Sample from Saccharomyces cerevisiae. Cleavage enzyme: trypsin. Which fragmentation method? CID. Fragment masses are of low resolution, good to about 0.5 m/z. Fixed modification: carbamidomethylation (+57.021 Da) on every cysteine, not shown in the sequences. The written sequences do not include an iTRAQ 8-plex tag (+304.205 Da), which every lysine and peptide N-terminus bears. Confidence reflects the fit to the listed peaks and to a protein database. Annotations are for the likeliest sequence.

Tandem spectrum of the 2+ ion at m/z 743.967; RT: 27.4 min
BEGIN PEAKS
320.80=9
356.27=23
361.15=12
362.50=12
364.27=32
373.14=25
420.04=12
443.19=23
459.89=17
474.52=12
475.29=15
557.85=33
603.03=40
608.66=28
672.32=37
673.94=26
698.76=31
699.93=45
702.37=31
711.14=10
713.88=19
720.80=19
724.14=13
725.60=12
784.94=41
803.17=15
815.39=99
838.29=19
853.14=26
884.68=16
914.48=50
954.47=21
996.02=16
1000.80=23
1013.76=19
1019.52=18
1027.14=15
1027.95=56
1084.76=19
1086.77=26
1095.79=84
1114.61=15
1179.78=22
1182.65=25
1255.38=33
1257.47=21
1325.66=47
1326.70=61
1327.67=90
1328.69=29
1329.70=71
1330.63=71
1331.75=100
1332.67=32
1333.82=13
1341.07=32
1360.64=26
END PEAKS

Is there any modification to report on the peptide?
None to report.

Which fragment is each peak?
373.14 -> y(3) +PTR | 672.32 -> y(6) +VIS | 475.29 -> b(2) +GI | 702.37 -> b(4) +QV | 815.39 -> b(5) +L | 914.48 -> b(6) +V | 1114.61 -> b(8) +IS | 443.19 -> y(4)-NH3 or y(8)++

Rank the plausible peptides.
GIQVLVISPTR
Confidence in the match: 0.99

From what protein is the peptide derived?
ATP-dependent RNA helicase DBP3 (DBP3, P20447), residues 182 to 192.

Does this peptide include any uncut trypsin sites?
The peptide contains none.